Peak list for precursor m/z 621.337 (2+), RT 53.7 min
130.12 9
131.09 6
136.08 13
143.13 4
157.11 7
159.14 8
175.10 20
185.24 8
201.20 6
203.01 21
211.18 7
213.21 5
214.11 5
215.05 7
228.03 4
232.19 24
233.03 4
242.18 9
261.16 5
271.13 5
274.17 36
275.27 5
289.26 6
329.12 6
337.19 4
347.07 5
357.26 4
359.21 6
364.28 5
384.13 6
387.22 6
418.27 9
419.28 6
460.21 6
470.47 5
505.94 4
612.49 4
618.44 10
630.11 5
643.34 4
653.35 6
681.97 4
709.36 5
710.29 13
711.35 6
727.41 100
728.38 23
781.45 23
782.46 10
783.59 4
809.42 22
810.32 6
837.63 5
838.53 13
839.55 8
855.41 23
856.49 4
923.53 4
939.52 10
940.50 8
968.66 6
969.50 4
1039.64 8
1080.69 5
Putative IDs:
* MAALQPLVEGGR	secure
Modifications: none
Share of listed intensity explained: 56%
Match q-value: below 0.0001
Source protein: Acetyl-CoA acetyltransferase (MSMEG_6008, A0R4Z5)
Residues: 219-230
Organism: Mycolicibacterium smegmatis
Order not shown by the fragments: M1-A2, P6-V8, G11-R12
Explained peaks: y2 +GR 232.19 | y3 +G 289.26 | y4 +E 418.27 | y7 +PLV 727.41 | y7 2+ 364.28 | y8 +Q 855.41 | y9 +L 968.66 | y10 +A 1039.64 | b2 +MA 203.01 | b3 +A 274.17 | b4 +L 387.22 | y1-H2O 157.11 | y2-H2O 214.11 | y2-NH3 215.05 | y3-H2O 271.13 | y7-H2O 709.36 | y8-NH3 838.53 | b2-H2O 185.24 | a4 359.21 | y1 or a2 175.10 | y7 isotope 728.38 | y8-NH3 isotope 839.55 | y8 isotope 856.49 | y9 isotope 969.50

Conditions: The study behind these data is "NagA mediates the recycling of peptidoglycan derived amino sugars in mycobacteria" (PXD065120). Source species: Mycolicibacterium smegmatis. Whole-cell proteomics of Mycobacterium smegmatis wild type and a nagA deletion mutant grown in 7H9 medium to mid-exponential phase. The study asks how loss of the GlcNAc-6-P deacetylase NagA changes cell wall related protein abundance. The protein sample was treated with trypsin for digestion. Instrument = Orbitrap Fusion. Fragment m/z values are accurate only to about 0.5.